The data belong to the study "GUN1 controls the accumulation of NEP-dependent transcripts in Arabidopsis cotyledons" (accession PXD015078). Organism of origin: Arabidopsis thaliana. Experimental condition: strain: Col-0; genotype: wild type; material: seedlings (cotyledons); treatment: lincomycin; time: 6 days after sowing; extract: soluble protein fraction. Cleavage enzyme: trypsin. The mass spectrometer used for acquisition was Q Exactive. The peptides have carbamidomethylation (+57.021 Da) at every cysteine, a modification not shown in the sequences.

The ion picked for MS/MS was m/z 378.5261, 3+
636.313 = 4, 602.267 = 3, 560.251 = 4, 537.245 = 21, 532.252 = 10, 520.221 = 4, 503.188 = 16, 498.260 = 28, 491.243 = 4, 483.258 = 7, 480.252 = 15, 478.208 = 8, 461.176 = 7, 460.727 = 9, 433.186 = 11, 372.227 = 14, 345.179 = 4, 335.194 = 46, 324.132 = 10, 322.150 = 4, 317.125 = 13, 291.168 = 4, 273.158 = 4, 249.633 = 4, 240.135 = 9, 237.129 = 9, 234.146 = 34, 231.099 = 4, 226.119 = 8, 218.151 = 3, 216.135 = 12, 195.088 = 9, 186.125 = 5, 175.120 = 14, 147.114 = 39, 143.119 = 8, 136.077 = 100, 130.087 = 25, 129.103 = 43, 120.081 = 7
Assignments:
y1 +K 147.114
y2 +S 234.146
y3 +T 335.194
y4 +Y 498.260
y4²⁺ 249.633
y8²⁺ 460.727
b5 537.245
b6 +V 636.313
y1-H2O 129.103
y1-NH3 130.087
y2-H2O 216.135
y4-H2O 480.252
b5-NH3 520.221
a2 186.125
int. HG 195.088
int. HGE 324.132
Y immonium 136.077
Candidate: NVHGEVYTSK (0.99)
Mods: none; Calculated mass: 1132.5513 Da; Precursor error: +4.6 ppm; Bond coverage: 6 of 9; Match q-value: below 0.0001; Neutral mass: 1132.556 Da